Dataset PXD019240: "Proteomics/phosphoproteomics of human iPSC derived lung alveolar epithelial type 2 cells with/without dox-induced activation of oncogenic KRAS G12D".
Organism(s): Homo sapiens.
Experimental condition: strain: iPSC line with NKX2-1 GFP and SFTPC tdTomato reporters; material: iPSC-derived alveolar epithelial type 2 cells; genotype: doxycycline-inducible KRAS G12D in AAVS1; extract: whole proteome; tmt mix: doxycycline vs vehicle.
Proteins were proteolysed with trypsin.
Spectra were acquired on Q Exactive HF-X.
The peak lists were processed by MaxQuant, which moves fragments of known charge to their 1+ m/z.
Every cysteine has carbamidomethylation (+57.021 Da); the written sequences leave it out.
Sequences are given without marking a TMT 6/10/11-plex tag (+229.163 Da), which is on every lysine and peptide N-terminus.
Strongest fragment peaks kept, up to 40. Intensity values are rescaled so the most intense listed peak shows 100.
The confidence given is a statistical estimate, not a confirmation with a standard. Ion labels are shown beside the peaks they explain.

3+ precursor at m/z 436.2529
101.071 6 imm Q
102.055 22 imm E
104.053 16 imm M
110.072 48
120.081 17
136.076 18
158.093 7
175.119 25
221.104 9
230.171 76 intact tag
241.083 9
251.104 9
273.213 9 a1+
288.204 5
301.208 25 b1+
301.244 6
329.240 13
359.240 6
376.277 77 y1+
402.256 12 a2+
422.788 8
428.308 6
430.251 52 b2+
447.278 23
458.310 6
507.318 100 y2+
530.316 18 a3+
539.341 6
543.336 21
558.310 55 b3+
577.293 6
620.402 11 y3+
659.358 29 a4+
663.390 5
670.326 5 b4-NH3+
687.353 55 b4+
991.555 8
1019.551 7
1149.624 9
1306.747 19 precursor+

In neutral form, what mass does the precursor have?
Evaluating 3 × (m/z − 1.00728) gives 1305.737 Da.

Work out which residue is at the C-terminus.
Residue: lysine (K).

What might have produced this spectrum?
AEQEIMK - 99%

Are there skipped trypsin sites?
Zero missed sites.

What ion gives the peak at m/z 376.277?
Assignment for m/z 376.277: y1+, i.e. the last residue (K), charge 1+.

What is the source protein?
Insulin-like growth factor 2 mRNA-binding protein 1 (IGF2BP1, Q9NZI8), residues 339 to 345.